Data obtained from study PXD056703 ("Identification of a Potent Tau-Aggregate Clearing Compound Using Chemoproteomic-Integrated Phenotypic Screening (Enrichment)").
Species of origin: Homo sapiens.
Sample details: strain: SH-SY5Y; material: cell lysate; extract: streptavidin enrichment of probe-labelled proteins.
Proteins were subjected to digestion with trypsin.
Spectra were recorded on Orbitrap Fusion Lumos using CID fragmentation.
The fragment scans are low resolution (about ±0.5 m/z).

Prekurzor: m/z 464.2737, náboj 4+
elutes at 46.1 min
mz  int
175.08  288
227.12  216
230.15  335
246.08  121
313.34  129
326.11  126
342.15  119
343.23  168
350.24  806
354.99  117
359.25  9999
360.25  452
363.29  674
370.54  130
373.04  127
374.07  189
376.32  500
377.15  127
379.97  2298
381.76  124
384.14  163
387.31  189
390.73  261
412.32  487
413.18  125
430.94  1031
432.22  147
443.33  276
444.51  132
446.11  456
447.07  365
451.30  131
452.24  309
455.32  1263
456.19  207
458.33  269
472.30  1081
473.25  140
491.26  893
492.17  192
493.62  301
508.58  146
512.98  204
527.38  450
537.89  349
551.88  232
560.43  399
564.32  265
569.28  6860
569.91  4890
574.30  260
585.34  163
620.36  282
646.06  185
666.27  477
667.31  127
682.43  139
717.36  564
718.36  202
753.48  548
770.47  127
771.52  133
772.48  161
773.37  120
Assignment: LSHLLSEK(+229.16)PEDK(+229.16) - 0.99
Modifications: a TMT 6/10/11-plex tag on K8 and a TMT 6/10/11-plex tag on K12
Monoisotopic mass: 1853.0664 Da
Precursor mass error: -0.4 ppm
Matched intensity: 58%
Bond coverage: 6 of 11
Protein: FAST kinase domain-containing protein 4 (TBRG4, Q969Z0)
Residues: 107-118
Residues whose order the peaks leave open: L1-L5, S6-E7
Annotation: y4^2+ or y1-NH3 at 359.25 | y1 at 376.32 | y1 iso1 at 377.15 | b8^3+ at 379.97 | b7^2+ at 390.73 | y7^3+ at 430.94 | b10^3+ at 455.32 | y2 at 491.26 | y2 iso1 at 492.17 | b5 at 564.32 | b8^2+ at 569.28 | y3 at 620.36 | y4 at 717.36 | y4 iso1 at 718.36